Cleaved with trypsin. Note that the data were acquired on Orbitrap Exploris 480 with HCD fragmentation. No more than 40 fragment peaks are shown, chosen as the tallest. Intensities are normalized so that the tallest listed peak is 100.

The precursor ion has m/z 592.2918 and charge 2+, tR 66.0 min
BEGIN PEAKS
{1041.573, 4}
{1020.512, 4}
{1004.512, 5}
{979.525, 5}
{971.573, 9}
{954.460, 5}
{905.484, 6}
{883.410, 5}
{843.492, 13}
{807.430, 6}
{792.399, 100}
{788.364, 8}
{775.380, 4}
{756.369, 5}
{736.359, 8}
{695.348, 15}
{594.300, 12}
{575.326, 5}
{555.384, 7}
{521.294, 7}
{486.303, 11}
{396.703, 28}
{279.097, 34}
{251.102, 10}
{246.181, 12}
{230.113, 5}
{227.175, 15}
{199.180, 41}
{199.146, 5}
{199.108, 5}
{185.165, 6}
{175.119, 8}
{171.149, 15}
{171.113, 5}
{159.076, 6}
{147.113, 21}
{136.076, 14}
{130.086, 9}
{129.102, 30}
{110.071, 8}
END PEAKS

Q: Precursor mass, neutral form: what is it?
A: Taking the proton mass 1.00728 off the m/z and then multiplying by 2 gives 1182.569 Da.

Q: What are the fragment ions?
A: y(1) = 175.119, y(5) = 594.300, y(6) = 695.348, y(7) = 792.399, y(7)++ = 396.703, y(8) = 905.484, y(9) = 1020.512, b(2) = 279.097, y(7)-NH3 = 775.380, a(2) = 251.102, internal TG = 159.076, internal PT-CO = 171.113, internal PT = 199.108, internal TGA = 230.113, imm(Y) = 136.076

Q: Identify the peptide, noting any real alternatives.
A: YDIPTGAYQR
How sure: 0.99

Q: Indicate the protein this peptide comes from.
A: Phosphoribosylamine--glycine ligase (purD, Q1MKR0, Rhizobium johnstonii), residues 113 to 122 (shared; other genes: 1).

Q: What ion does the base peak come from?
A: At m/z 792.399 the ion is y(7), which denotes the last 7 residues (PTGAYQR), charge 1+.

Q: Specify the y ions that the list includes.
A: y1, y5, y6, y7, y8 and y9.